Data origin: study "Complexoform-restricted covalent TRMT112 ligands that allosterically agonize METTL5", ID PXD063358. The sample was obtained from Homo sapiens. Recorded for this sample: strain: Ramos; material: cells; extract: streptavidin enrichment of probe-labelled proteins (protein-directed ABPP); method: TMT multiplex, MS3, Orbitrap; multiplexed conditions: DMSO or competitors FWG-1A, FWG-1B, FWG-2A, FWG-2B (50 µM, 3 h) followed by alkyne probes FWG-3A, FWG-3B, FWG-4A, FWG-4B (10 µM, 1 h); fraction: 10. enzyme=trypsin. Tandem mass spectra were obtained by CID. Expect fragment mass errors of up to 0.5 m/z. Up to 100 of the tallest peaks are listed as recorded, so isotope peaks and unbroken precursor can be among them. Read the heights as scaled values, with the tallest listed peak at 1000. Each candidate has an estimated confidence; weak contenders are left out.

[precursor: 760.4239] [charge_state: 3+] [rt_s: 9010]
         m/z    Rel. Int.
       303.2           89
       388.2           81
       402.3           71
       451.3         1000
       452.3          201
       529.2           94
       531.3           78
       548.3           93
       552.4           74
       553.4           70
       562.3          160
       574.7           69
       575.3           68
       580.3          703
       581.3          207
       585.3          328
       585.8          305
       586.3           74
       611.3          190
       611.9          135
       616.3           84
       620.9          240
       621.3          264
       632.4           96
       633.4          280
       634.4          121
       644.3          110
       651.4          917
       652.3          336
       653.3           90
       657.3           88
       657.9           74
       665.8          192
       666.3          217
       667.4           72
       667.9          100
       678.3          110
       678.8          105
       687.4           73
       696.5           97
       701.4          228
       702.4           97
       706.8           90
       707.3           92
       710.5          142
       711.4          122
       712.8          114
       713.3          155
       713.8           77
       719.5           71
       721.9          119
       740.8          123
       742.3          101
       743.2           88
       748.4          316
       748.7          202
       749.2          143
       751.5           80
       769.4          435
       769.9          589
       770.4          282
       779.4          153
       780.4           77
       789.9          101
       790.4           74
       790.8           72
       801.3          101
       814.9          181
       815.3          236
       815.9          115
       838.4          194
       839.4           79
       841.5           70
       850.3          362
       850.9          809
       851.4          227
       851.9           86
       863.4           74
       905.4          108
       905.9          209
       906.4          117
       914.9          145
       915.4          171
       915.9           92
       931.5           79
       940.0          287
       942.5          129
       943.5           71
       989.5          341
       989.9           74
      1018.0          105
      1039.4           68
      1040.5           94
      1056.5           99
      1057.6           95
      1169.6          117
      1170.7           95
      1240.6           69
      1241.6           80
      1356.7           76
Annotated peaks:
* 451.3 = y1
* 580.3 = y2
* 651.4 = y3
* 1039.4 = y6
* 931.5 = y13^2+
* 531.3 = b2
* 632.4 = b3
* 779.4 = b4
* 942.5 = b5
* 1056.5 = b6
* 1169.6 = b7
* 585.3 = b7^2+
* 1240.6 = b8
* 620.9 = b8^2+
* 678.3 = b9^2+
* 814.9 = b11^2+
* 850.9 = b12^2+
* 914.9 = b13^2+
* 562.3 = y2-H2O
* 633.4 = y3-H2O
* 841.5 = b12-H2O^2+
* 452.3 = y1 iso1
* 581.3 = y2 iso1
* 634.4 = y3-H2O iso1
* 652.3 = y3 iso1
* 780.4 = b4 iso1
* 943.5 = b5 iso1
* 1170.7 = b7 iso1
Likeliest peptide: [TMTpro]-LLTFYNLADC[Carbamidomethyl]IAEK[TMTpro] - 99%
Mods: a TMTpro tag on the N-terminus, carbamidomethylation on C10 and a TMTpro tag on K14 | Calculated mass: 2278.2528 Da | Backbone bonds with an ion: 12 of 13 | Organism: Homo sapiens | Order taken from the database: C10-I11